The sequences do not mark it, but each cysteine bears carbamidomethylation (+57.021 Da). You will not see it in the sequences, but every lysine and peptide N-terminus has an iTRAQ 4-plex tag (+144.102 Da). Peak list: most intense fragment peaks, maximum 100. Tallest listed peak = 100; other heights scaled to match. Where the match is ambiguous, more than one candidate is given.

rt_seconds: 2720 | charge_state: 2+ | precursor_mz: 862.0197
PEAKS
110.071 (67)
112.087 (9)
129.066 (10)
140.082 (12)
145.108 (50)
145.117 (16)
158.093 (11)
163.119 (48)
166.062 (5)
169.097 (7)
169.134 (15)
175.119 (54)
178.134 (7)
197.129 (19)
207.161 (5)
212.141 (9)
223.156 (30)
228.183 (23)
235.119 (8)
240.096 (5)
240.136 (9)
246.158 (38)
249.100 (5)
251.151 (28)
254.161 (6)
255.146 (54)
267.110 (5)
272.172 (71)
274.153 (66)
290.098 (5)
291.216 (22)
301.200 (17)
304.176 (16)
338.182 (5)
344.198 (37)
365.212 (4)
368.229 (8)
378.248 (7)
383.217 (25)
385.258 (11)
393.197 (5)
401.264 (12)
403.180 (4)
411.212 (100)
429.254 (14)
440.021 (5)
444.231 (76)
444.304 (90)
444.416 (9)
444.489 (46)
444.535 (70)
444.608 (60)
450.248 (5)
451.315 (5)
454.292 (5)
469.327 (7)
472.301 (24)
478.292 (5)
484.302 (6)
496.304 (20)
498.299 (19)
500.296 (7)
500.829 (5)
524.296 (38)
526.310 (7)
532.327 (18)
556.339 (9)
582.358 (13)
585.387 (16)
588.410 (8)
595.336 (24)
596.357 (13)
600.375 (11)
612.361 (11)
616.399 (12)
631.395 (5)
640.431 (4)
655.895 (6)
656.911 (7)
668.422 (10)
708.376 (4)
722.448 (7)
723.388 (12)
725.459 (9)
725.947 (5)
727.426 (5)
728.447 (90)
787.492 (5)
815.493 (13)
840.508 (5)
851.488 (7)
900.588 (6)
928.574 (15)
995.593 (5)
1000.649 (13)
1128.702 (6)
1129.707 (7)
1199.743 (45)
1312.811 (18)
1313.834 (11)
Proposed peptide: EHLAQKPVFLPR
Confidence: 0.99
PTMs: only the fixed ones | Theoretical neutral mass: 1722.0184 Da | Error: +3.7 ppm | Share of listed intensity explained: 59% | Precursor neutral mass: 1722.025 Da
Peak identities:
110.071: H immonium
112.087: R-NH3 immonium
145.108: tag ion
158.093: y1-NH3
169.134: internal PV-CO
175.119: y1
197.129: internal PV
223.156: internal HL-CO
246.158: a1
251.151: internal HL
254.161: y2-H2O
255.146: y2-NH3
272.172: y2
274.153: b1
344.198: internal PVF
368.229: y3-NH3
383.217: a2
385.258: y3
393.197: b2-H2O
401.264: internal QK
411.212: b2
450.248: internal HLAQ
469.327: internal KPV
472.301: internal AQK
496.304: a3
498.299: b6++
500.829: y7++
524.296: b3
532.327: y4
556.339: y8-NH3++
585.387: internal LAQK
595.336: b4
596.357: b8++
600.375: y9++
616.399: internal KPVF
631.395: y5
656.911: y10++
723.388: b5
728.447: y6
995.593: b6
1000.649: y7
1128.702: y8
1129.707: y8 M+1
1199.743: y9
1312.811: y10
1313.834: y10 M+1

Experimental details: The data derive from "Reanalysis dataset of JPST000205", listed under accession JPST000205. The sample originates from Homo sapiens. Recorded for this sample: strain: HCT116; material: cells; health: colorectal cancer; itraq mix: metastatic clone (116, 117) vs non-metastatic parent clone (114, 115). Protease for the digest: trypsin. Analysis was carried out on LTQ Orbitrap Velos.